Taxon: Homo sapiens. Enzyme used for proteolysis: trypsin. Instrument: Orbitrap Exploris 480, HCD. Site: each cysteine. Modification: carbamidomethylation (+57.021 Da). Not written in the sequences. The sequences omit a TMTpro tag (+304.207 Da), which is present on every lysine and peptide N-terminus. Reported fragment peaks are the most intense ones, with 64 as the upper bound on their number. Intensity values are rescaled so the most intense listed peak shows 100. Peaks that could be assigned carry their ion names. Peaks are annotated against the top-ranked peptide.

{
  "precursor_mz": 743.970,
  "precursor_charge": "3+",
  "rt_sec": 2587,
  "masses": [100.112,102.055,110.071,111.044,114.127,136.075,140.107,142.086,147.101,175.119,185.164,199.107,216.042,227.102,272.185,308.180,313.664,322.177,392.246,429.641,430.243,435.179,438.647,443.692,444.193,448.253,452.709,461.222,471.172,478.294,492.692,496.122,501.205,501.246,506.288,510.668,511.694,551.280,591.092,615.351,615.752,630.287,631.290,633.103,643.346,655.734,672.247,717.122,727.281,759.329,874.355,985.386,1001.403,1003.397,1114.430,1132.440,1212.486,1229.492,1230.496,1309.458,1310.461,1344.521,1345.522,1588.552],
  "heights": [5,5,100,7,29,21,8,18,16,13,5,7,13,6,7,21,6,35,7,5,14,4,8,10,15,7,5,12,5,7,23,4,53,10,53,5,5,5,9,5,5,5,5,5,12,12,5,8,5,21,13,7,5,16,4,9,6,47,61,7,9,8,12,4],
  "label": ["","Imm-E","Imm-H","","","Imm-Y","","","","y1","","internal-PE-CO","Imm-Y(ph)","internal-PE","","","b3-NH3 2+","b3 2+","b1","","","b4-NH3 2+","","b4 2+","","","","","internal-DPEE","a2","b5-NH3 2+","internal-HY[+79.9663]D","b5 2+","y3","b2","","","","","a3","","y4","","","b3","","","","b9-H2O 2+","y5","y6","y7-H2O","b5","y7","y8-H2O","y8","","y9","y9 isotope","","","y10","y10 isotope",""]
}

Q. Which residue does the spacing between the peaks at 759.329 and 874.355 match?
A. The gap comes to 115.026. The residue that fits is aspartate (D), residue mass 115.027.

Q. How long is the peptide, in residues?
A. Residue count: 14.

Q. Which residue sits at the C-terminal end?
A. R, arginine.

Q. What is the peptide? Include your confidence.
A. SNHY[+79.9663]DPEEDEEYYR
Est. probability: 99%
Lower-ranked matches: none found

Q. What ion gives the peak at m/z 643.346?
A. The ion at m/z 643.346 is b3, corresponding to the first 3 residues (SNH), charge 1+.